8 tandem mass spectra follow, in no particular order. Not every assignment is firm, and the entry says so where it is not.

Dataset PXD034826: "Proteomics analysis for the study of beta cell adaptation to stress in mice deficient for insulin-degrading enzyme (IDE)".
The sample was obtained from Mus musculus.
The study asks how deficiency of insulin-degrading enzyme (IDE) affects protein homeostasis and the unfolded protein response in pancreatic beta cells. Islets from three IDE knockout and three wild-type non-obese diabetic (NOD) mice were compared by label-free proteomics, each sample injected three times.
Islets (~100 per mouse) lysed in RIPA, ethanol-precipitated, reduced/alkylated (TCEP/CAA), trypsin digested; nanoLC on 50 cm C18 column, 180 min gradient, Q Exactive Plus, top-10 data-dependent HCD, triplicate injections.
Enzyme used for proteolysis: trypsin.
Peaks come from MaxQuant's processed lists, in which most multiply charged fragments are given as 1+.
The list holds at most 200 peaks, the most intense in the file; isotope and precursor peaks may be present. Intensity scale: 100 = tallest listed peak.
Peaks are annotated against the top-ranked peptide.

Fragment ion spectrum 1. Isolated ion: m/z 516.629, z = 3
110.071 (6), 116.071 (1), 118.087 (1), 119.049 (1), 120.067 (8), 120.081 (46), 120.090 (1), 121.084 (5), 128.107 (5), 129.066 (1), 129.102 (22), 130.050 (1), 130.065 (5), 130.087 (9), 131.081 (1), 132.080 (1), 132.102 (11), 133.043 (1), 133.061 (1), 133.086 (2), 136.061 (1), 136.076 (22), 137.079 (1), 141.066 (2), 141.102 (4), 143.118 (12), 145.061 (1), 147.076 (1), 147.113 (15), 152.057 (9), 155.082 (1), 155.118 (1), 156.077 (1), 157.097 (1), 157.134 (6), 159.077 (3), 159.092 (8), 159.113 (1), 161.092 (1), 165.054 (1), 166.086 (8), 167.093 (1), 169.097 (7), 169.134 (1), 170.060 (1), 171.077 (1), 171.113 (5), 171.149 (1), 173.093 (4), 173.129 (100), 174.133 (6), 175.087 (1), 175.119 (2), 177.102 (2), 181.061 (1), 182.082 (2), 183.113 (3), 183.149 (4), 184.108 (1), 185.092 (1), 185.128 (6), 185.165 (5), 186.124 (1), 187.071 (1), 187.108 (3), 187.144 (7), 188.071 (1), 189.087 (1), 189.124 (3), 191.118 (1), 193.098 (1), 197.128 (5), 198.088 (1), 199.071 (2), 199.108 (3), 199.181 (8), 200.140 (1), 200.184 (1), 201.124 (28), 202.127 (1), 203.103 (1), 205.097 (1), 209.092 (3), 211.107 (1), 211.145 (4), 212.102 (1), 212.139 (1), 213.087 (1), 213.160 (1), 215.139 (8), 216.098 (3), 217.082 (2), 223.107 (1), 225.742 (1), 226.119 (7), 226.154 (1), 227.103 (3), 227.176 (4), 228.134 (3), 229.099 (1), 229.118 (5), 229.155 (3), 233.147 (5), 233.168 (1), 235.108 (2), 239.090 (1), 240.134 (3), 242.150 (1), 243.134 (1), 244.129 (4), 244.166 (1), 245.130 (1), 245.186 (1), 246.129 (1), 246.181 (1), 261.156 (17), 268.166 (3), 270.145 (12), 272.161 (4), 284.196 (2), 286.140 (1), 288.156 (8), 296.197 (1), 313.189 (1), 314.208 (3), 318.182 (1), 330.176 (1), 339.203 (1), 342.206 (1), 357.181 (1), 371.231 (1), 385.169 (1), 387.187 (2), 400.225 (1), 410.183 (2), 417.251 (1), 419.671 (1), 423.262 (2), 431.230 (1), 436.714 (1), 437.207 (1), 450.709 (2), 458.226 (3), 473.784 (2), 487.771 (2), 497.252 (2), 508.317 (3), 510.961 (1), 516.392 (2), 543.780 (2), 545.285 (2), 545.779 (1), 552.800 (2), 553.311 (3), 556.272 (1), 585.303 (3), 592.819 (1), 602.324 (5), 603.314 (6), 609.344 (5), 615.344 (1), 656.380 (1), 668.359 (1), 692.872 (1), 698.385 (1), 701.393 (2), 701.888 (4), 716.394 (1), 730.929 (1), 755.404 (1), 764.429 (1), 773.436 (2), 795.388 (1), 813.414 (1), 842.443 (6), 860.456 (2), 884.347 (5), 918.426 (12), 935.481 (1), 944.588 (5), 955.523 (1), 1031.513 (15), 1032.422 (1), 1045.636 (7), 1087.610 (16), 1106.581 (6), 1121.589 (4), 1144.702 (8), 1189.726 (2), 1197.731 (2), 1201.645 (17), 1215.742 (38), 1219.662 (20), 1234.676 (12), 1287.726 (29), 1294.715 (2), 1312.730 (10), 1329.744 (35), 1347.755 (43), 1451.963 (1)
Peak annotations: no ion series assigned
What it could be: unidentified

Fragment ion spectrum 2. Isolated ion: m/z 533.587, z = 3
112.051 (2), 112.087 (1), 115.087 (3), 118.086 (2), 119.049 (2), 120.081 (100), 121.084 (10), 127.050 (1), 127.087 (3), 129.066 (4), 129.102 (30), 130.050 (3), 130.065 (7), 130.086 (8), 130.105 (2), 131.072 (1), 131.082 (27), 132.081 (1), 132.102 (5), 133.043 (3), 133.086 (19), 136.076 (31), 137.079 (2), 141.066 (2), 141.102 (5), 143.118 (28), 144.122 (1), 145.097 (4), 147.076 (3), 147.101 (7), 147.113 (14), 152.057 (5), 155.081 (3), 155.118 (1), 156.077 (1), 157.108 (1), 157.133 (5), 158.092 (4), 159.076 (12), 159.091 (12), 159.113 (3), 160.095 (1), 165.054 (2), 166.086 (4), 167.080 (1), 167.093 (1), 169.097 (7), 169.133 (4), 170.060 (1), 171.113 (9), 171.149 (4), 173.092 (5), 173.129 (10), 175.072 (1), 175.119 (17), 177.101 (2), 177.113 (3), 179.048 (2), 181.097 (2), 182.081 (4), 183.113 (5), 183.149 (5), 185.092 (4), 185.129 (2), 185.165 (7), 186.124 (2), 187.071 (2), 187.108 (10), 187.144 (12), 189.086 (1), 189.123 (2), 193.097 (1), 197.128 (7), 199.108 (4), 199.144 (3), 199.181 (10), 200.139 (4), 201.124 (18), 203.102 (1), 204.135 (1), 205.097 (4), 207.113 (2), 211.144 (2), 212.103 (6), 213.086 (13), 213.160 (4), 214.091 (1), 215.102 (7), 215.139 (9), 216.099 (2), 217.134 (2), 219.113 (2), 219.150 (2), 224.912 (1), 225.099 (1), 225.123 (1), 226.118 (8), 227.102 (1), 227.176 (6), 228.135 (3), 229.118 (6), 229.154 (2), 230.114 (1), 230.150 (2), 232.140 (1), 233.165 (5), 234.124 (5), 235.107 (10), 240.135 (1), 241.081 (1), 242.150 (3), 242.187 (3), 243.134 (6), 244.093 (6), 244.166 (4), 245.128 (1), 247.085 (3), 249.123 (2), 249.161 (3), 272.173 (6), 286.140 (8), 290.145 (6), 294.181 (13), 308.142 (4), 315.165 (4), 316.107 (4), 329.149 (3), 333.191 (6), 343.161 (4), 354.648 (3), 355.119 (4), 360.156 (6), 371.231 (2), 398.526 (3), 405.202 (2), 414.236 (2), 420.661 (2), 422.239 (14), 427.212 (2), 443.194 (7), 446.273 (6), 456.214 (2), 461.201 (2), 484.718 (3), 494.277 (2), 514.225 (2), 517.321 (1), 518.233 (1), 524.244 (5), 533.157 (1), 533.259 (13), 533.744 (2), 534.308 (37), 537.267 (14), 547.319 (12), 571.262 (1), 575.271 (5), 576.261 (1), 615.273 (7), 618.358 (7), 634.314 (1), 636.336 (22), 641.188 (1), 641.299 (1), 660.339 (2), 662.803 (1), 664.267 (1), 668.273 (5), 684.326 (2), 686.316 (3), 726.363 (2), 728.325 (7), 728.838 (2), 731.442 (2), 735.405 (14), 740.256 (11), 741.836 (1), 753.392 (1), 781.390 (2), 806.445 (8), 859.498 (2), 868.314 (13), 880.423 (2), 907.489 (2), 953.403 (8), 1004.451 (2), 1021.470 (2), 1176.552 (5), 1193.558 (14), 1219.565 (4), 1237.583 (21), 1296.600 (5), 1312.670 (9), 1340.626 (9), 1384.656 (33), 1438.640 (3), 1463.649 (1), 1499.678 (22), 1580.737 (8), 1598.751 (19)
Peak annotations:
175.119	y1 +R
232.140	y2 +G
333.191	y3 +T
446.273	y4 +L
547.319	y5 +T
618.358	y6 +A
731.442	y7 +L
859.498	y8 +Q
1237.583	y11 +PQD(+37.95)
1384.656	y12 +F
1499.678	y13 +D
215.102	b2 +VD
740.256	b6
868.314	b7 +Q
157.108	y1-18
158.092	y1-17
1219.565	y11-18
741.836	y13-17^2
187.108	a2
1598.751	precursor
360.156	internal DFP
414.236	internal QLAT
112.087	imm R-17
120.081	imm F
121.084	imm F+i
What it could be:
  VDFPQDQLATLTGR plus a calcium ion in place of two protons (+37.947 Da), site not determined (90%)

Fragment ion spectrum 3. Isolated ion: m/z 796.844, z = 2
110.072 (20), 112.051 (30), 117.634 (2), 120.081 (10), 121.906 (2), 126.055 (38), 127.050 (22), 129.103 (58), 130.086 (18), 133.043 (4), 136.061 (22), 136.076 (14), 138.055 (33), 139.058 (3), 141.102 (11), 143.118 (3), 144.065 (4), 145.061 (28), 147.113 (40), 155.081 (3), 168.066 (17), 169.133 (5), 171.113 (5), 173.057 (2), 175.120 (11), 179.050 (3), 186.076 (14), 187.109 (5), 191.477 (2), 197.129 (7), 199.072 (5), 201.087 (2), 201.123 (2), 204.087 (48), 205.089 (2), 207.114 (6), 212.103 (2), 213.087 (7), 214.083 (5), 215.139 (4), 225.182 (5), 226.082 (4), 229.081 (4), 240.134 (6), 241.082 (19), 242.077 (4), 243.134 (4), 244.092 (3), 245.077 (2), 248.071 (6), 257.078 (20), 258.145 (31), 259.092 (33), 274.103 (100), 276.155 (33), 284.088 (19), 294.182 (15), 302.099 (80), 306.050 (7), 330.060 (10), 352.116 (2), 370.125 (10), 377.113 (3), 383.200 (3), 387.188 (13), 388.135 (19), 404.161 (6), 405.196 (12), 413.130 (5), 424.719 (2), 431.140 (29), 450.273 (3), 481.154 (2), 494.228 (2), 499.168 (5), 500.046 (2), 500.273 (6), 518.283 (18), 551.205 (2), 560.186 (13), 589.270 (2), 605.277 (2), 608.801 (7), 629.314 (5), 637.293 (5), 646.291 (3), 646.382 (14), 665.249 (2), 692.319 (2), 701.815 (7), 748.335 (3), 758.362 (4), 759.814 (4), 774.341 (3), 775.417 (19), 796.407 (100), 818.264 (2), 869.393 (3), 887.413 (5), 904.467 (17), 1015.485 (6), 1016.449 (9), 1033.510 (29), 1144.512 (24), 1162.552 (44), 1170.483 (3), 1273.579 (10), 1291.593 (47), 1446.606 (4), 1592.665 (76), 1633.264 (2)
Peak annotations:
147.113	y1 +K
276.155	y2 +E
405.196	y3 +E
518.283	y4 +L
646.382	y5 +K
775.417	y6 +E
904.467	y7 +E
1033.510	y8 +E
1162.552	y9 +E
1291.593	y10 +E
646.291	y10^2
173.057	b1 +(+57.02)-D
302.099	b2 +E
431.140	b3 +E
560.186	b4 +E
818.264	b6 +EE
129.103	y1-18
130.086	y1-17
258.145	y2-18
387.188	y3-18
500.273	y4-18
1015.485	y8-18
1273.579	y10-18
637.293	y10-18^2
701.815	y11-18^2
284.088	b2-18
413.130	b3-18
1170.483	b9-18
145.061	a1
274.103	a2
215.139	internal LE-28
241.082	internal EE-18
243.134	internal LE
259.092	internal EE
370.125	internal EEE-18
388.135	internal EEE
What it could be:
  (+57.02)-DEEEEEEKLEEK (75%)
  D(+57.02)EEEEEEKLEEK (5%)
  DE(+57.02)EEEEEKLEEK (5%)
These differ only in where the modification sits.

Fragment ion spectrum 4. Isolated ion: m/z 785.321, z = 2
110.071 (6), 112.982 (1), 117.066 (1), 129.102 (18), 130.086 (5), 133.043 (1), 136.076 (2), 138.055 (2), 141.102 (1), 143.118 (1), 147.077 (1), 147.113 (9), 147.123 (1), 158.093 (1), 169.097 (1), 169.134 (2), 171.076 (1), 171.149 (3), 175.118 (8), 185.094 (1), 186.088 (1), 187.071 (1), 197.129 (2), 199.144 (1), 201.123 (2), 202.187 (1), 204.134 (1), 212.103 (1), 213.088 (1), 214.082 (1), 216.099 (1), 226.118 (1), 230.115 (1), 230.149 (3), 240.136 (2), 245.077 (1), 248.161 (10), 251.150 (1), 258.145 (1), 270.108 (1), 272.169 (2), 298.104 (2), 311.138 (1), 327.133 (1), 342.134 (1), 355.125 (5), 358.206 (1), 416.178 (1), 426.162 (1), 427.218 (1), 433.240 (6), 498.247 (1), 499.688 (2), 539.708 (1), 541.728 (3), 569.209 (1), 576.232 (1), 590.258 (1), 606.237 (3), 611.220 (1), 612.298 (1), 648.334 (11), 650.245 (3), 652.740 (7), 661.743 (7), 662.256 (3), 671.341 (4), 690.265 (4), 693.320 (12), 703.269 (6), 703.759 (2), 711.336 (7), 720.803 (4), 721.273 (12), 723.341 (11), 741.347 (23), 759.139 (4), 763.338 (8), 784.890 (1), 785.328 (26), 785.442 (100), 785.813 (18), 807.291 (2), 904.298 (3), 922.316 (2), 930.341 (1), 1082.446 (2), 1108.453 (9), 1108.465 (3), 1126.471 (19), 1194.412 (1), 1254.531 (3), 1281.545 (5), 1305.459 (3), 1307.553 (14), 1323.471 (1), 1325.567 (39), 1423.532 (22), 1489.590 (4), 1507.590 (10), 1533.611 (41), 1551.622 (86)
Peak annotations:
147.113	y1 +K
248.161	y2 +T
433.240	y4 +GQ
648.334	y6 +SQ
930.341	y8 +E(+37.95)D
1126.471	y10 +PV
1254.531	y12 +GA
1325.567	y13 +A
720.803	y14^2 +D
245.077	b2 +ED
807.291	b8
922.316	b9 +D
1194.412	b12 +SQG
1423.532	b14 +QT
129.102	y1-18
130.086	y1-17
230.149	y2-18
358.206	y3-18
1108.453	y10-18
590.258	y11-18^2
1307.553	y13-18
298.104	b3-18
355.125	b4-18
426.162	b5-18
904.298	b9-18
1305.459	b13-17
785.328	precursor^2
226.118	internal GAP
What it could be:
  EDAGAPVEDSQGQTK, carrying a calcium ion in place of two protons (+37.947 Da) at an undetermined site (90%)

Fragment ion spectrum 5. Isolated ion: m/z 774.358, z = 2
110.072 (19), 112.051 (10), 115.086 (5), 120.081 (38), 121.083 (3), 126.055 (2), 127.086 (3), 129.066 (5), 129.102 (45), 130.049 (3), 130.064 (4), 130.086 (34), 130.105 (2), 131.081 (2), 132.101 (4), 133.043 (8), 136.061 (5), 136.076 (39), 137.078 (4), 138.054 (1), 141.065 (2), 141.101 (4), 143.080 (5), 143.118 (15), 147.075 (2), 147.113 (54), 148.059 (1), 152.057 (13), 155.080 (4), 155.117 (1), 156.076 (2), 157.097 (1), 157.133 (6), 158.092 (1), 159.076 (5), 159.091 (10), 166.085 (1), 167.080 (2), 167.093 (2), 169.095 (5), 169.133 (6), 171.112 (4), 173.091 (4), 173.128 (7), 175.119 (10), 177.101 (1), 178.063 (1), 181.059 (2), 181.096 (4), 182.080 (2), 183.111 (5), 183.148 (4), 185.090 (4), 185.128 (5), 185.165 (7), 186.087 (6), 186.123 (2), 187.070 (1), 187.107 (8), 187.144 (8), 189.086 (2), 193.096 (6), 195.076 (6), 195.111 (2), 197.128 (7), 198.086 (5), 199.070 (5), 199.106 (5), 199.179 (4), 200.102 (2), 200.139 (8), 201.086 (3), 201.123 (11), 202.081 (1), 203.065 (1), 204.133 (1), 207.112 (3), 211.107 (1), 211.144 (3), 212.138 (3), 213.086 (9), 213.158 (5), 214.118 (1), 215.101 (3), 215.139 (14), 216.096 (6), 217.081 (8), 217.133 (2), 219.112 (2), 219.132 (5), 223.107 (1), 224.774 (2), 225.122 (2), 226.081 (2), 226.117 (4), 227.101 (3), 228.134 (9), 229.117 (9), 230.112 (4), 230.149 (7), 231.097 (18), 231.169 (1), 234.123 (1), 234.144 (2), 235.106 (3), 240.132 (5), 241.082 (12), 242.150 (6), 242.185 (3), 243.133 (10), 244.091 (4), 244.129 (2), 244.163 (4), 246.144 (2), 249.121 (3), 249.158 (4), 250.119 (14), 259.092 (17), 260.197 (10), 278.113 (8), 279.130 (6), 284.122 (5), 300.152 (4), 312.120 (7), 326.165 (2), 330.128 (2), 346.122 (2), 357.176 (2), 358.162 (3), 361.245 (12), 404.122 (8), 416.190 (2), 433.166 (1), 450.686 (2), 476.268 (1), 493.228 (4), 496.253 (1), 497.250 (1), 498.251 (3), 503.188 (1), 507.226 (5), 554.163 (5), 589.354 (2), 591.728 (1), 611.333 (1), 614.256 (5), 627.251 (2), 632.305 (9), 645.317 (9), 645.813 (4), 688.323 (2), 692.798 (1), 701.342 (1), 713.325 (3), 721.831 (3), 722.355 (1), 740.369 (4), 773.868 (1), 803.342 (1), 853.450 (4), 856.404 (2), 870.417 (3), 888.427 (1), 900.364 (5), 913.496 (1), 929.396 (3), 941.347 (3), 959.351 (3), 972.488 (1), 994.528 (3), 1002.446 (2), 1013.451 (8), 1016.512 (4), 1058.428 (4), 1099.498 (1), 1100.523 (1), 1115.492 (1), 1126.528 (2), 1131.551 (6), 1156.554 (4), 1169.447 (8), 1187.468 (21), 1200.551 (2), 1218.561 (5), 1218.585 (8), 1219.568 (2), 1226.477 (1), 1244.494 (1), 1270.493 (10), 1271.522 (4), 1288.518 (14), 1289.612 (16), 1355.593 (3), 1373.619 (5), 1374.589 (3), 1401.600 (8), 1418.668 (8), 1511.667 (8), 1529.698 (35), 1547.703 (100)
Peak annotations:
147.113	y1 +K
260.197	y2 +I
361.245	y3 +T
476.268	y4 +D
589.354	y5 +L
1131.551	y9
1218.585	y10 +S
1289.612	y11 +A
645.317	y11^2
1418.668	y12 +E
259.092	b2 +EE
330.128	b3 +A
959.351	b8
1187.468	b10 +LD
1288.518	b11 +T
1401.600	b12 +I
129.102	y1-18
130.086	y1-17
242.185	y2-18
241.082	b2-18
312.120	b3-18
941.347	b8-18
1169.447	b10-18
1270.493	b11-18
231.097	a2
1547.703	precursor
493.228	internal LE(+21.98)LD
136.076	imm Y
137.078	imm Y+i
645.813	y11^2+i
What it could be:
  EEASDYLELDTIK, carrying a sodium ion in place of a proton (+21.982 Da) at an undetermined site (90%)

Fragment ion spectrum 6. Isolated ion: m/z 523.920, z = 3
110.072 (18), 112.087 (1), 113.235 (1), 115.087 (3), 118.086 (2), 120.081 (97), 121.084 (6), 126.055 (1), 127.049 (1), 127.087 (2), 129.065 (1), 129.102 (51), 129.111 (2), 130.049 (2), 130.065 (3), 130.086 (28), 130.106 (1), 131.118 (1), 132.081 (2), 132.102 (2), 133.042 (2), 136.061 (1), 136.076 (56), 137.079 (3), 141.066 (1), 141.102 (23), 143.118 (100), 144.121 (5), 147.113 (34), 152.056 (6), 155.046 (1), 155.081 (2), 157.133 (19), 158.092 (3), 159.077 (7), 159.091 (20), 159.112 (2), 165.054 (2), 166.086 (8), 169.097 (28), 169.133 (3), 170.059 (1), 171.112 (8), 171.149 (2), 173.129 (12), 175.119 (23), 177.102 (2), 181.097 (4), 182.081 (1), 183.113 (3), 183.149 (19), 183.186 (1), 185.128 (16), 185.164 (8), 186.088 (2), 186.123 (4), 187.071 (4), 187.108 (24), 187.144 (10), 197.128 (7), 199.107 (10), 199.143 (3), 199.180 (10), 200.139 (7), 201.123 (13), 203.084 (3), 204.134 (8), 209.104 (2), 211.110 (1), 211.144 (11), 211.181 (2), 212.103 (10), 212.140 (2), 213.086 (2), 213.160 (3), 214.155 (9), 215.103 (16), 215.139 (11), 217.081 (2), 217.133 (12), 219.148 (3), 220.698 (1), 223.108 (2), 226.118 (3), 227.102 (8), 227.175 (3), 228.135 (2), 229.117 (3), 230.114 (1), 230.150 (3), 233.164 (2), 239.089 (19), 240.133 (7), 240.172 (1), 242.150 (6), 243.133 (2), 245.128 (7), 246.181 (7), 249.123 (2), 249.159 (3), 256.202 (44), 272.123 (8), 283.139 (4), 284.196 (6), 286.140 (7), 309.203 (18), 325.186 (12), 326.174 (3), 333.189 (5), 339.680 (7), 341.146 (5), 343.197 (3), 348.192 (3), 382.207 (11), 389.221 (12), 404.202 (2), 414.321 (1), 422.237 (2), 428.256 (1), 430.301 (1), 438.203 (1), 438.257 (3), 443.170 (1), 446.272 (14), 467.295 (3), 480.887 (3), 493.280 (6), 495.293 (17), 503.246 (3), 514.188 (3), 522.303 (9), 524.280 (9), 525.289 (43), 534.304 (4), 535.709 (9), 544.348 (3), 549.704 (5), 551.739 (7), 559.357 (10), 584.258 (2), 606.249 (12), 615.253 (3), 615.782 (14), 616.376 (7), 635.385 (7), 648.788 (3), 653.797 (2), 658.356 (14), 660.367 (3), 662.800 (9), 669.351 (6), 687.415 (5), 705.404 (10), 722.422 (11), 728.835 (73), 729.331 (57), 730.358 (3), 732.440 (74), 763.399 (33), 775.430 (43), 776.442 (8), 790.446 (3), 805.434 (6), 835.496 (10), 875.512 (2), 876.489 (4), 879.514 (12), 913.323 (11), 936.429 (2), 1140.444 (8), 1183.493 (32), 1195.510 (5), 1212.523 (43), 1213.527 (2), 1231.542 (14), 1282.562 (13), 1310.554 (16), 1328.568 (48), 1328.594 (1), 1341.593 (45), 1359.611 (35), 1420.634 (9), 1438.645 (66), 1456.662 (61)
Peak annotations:
147.113	y1 +K
246.181	y2 +V
430.301	y4 +AL
544.348	y5 +N
615.782	y10^2
1359.611	y11 +E
1456.662	y12 +P
728.835	y12^2
211.144	b2 +LP
913.323	b7
1140.444	b9 +LN
129.102	y1-18
130.086	y1-17
936.429	y8-17
1341.593	y11-18
1438.645	y12-18
183.149	a2
284.196	internal ALV
341.146	internal PEN
136.076	imm Y
137.079	imm Y+i
729.331	y12^2+i
What it could be:
  LPENYEELNALVK and a calcium ion in place of two protons (+37.947 Da), position not fixed by the fragments (90%)

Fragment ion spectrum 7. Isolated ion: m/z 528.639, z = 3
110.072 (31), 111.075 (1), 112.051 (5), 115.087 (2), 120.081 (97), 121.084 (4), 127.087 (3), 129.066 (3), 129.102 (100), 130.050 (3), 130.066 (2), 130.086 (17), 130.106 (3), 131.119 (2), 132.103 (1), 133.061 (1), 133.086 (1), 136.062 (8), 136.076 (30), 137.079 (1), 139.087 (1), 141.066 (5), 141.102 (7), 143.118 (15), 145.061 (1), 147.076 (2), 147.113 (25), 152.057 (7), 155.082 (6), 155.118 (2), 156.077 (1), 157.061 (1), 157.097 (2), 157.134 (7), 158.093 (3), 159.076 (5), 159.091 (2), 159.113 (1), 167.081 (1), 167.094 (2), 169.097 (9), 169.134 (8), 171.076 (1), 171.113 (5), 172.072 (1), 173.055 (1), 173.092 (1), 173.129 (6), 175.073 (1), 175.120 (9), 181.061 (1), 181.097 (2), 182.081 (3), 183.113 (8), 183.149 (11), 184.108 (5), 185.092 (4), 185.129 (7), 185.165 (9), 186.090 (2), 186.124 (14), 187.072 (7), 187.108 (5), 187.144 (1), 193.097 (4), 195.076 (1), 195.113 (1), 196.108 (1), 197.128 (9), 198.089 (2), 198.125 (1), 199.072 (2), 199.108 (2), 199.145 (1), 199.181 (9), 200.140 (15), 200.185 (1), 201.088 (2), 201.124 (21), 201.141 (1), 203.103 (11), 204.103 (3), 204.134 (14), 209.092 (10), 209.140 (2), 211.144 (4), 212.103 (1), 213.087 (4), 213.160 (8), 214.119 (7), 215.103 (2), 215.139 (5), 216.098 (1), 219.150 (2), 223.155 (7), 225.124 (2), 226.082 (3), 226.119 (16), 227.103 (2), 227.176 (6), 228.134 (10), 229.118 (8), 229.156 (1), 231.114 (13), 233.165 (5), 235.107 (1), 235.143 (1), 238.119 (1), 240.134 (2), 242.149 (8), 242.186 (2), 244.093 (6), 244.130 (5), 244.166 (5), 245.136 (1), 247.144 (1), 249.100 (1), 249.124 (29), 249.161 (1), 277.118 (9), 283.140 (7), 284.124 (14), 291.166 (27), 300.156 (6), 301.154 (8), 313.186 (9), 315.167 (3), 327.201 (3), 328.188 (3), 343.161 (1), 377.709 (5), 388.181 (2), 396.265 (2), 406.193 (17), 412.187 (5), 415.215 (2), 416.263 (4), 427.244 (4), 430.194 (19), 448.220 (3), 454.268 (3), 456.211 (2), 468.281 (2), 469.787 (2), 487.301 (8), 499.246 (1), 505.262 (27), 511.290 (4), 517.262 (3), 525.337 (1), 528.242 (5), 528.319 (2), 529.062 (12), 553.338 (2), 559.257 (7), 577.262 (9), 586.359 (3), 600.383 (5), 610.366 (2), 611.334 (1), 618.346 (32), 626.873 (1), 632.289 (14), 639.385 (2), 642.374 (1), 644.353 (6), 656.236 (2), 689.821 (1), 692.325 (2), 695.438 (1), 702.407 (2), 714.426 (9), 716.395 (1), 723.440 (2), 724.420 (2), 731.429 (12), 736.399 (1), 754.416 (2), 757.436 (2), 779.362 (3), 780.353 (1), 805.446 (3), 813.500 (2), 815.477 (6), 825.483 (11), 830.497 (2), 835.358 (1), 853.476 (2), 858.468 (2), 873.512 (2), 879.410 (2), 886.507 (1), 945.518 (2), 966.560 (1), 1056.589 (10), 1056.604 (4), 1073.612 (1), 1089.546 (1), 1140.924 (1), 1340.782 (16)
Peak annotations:
147.113	y1 +K
204.134	y2 +G
291.166	y3 +S
406.193	y4 +D
505.262	y5 +V
618.346	y6 +I
731.429	y7 +I
830.497	y8 +V
945.518	y9 +D
1073.612	y10 +K
173.055	b1 +(+57.02)-D
301.154	b2 +K
511.290	b4 +PL
639.385	b5 +K
754.416	b6 +D
377.709	b6^2
853.476	b7 +V
427.244	b7^2
966.560	b8 +I
129.102	y1-18
130.086	y1-17
186.124	y2-18
187.108	y2-17
388.181	y4-18
244.130	y5-18^2
1056.589	y10-17
283.140	b2-18
284.124	b2-17
247.144	b4-18^2
736.399	b6-18
145.061	a1
825.483	a7
328.188	internal DVI
454.268	internal PLKD
553.338	internal PLKDV
What it could be:
  (+57.02)-DKPLKDVIIVDSGK (45%)
  DKPLKD(+57.02)VIIVDSGK (10%)
  DKPLK(+57.02)DVIIVDSGK (5%)
These differ only in where the modification sits.

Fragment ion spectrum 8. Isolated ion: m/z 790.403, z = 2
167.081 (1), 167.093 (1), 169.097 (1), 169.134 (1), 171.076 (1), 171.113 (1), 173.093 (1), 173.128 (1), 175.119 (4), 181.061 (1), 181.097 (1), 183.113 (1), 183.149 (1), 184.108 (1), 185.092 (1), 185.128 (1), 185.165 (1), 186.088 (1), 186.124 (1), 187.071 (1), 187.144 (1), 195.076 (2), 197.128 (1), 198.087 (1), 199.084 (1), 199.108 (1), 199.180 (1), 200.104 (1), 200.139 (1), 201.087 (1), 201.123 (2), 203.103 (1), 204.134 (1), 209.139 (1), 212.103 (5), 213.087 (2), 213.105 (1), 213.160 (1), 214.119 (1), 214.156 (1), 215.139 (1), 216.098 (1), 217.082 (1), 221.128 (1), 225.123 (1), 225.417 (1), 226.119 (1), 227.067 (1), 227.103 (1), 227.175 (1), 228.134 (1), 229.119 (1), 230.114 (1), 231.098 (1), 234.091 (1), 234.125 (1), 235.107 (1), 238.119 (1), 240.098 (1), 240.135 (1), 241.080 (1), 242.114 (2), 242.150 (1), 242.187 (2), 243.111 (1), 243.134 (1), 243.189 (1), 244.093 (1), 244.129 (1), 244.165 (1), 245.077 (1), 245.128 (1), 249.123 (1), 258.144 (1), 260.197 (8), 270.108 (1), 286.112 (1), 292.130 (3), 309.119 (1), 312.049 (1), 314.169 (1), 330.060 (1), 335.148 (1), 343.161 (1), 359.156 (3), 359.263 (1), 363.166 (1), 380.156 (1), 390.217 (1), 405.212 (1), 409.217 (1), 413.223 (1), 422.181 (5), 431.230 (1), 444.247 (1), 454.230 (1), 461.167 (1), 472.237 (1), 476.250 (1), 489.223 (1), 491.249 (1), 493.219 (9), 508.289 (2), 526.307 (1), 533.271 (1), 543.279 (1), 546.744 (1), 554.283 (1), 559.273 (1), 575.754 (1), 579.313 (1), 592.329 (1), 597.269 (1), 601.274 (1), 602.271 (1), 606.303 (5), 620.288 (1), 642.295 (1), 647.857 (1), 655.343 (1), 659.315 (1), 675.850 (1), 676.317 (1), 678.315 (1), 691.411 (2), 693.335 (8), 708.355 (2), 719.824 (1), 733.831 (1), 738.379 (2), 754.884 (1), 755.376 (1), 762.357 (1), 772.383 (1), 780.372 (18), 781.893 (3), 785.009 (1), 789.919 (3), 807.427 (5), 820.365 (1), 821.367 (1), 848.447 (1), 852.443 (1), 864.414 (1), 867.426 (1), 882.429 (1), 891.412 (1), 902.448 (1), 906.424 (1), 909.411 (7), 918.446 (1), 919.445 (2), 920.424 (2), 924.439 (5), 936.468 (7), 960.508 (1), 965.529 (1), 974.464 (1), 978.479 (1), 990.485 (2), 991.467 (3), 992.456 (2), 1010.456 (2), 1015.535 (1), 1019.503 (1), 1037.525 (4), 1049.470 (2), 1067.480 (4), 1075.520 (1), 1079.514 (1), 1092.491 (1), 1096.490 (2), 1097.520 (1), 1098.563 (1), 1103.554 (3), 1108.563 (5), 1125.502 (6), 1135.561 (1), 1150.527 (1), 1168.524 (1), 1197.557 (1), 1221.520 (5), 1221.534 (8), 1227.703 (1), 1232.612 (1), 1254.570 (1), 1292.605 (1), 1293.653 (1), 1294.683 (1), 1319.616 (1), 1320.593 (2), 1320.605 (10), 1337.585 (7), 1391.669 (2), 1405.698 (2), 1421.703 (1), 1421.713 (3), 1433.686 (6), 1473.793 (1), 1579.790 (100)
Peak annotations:
260.197	y2 +LK
359.263	y3 +V
867.426	y7
924.439	y8 +G
1037.525	y9 +L
1108.563	y10 +A
675.850	y12^2 +EL
1421.713	y13 +A
754.884	y14^2 +S
230.114	b3 +ASA
359.156	b4 +E
472.237	b5 +L
543.279	b6 +A
864.414	b9 +LGE(+21.98)
1092.491	b11 +NN
1221.534	b12 +E
1320.605	b13 +V
1433.686	b14 +L
242.187	y2-18
906.424	y8-18
1019.503	y9-18
212.103	b3-18
454.230	b5-18
444.247	a5
1292.605	a13
1405.698	a14
781.893	precursor-17^2
1579.790	precursor
242.150	internal ALG
314.169	internal AEL
343.161	internal NEV
213.105	b3-18+i
243.189	y2-18+i
What it could be:
  ASAELALGENNEVLK plus a sodium ion in place of a proton (+21.982 Da), site not determined (90%)